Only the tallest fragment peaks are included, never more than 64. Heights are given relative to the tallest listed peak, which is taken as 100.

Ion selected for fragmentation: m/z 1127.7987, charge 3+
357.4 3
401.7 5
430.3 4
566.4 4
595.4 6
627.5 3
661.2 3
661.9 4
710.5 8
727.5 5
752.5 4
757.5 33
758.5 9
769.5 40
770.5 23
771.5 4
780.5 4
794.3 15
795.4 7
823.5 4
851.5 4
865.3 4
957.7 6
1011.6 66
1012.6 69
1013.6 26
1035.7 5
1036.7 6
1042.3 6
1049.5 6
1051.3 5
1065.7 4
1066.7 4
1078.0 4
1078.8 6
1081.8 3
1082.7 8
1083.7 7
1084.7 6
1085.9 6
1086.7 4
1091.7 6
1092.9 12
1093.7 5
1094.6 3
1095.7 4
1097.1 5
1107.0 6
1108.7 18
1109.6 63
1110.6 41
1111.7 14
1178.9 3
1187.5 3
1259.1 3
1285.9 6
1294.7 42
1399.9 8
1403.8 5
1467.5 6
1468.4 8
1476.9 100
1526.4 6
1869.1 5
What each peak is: 865.3 -> y7, 1051.3 -> y9 +DA, 757.5 -> y13++, 1476.9 -> y27++, 1526.4 -> y28++ +V, 430.3 -> b4, 851.5 -> b9, 1011.6 -> b10 +C[Carbamidomethyl], 1259.1 -> b24++, 566.4 -> b6-H2O, 1108.7 -> b11-NH3, 794.3 -> y6 or b8, 1294.7 -> y23++ or b25++
Candidate sequences:
- DSQVPGPIGC[Carbamidomethyl]NC[Carbamidomethyl]DPQGSVSSQC[Carbamidomethyl]DAAGQC[Carbamidomethyl]QC[Propionamide]K, probability 35%
Precursor neutral mass: 3380.374 Da

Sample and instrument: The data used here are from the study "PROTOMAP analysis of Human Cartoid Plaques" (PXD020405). Species: Homo sapiens. Cleavage enzyme: trypsin. The data were collected using CID fragmentation. Expect fragment mass errors of up to 0.5 m/z.